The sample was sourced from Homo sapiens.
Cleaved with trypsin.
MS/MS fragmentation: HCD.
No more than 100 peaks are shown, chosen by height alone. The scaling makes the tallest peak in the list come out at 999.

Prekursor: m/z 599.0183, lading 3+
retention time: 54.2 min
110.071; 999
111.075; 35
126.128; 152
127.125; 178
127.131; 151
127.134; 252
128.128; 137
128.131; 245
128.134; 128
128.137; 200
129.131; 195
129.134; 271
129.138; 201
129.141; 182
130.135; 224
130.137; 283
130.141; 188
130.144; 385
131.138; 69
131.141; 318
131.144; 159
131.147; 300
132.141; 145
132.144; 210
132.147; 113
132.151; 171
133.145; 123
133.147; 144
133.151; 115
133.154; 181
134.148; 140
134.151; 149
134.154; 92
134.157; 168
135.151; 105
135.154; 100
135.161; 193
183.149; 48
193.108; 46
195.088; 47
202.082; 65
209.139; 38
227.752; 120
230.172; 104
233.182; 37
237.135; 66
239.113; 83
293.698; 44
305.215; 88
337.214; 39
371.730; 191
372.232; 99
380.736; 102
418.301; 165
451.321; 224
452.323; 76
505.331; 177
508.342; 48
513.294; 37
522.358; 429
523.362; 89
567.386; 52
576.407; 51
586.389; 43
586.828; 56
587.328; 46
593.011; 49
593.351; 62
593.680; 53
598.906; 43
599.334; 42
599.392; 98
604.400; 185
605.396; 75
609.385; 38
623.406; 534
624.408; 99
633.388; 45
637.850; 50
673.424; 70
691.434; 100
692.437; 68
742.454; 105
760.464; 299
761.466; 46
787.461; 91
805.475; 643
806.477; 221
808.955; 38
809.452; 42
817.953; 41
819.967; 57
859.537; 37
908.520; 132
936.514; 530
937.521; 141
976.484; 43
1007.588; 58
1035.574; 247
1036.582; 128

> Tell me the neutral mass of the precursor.
1794.033 Da, i.e. (m/z − 1.00728) × 3.

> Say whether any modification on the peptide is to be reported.
Yes. Reportable: a TMTpro tag on the N-terminus and a TMTpro tag on K11.

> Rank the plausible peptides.
  [TMTpro]-LSVSNMVHTAK[TMTpro] (0.99)

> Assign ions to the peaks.
451.321 is y1; 522.358 is y2; 623.406 is y3; 760.464 is y4; 380.736 is y4 2+; 859.537 is y5; 418.301 is b1; 505.331 is b2; 604.400 is b3; 691.434 is b4; 805.475 is b5; 936.514 is b6; 586.828 is b8 2+; 605.396 is y3-H2O; 742.454 is y4-H2O; 371.730 is y4-H2O 2+; 586.389 is b3-H2O; 673.424 is b4-H2O; 787.461 is b5-H2O; 576.407 is a3; 908.520 is a6; 593.011 is precursor-H2O 3+; 202.082 is internal-SN; 209.139 is internal-VH-CO; 237.135 is internal-VH; 239.113 is internal-HT; 110.071 is immonium H; 305.215 is whole tag; 126.128 is tag reporter; 127.125 is tag reporter; 127.131 is tag reporter; 127.134 is tag reporter; 128.128 is tag reporter; 128.131 is tag reporter; 128.134 is tag reporter; 128.137 is tag reporter; 129.131 is tag reporter; 129.134 is tag reporter; 129.138 is tag reporter; 129.141 is tag reporter; 130.135 is tag reporter; 130.137 is tag reporter; 130.141 is tag reporter; 130.144 is tag reporter; 131.138 is tag reporter; 131.141 is tag reporter; 131.144 is tag reporter; 131.147 is tag reporter; 132.141 is tag reporter; 132.144 is tag reporter; 132.147 is tag reporter; 132.151 is tag reporter; 133.145 is tag reporter; 133.147 is tag reporter; 133.151 is tag reporter; 133.154 is tag reporter; 134.148 is tag reporter; 134.151 is tag reporter; 134.154 is tag reporter; 134.157 is tag reporter; 135.151 is tag reporter; 135.154 is tag reporter; 135.161 is tag reporter; 111.075 is immonium H M+1; 372.232 is y4-H2O 2+ M+1; 452.323 is y1 M+1; 523.362 is y2 M+1; 587.328 is b8 2+ M+1; 593.351 is precursor-H2O 3+ M+1; 593.680 is precursor-H2O 3+ M+2; 624.408 is y3 M+1; 692.437 is b4 M+1; 761.466 is y4 M+1; 806.477 is b5 M+1; 937.521 is b6 M+1

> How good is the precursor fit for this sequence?
Using the theoretical m/z of 599.0179, one obtains an error of +0.7 ppm.

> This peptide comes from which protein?
Rab3 GTPase-activating protein catalytic subunit (RAB3GAP1, Q15042), residues 378 to 388.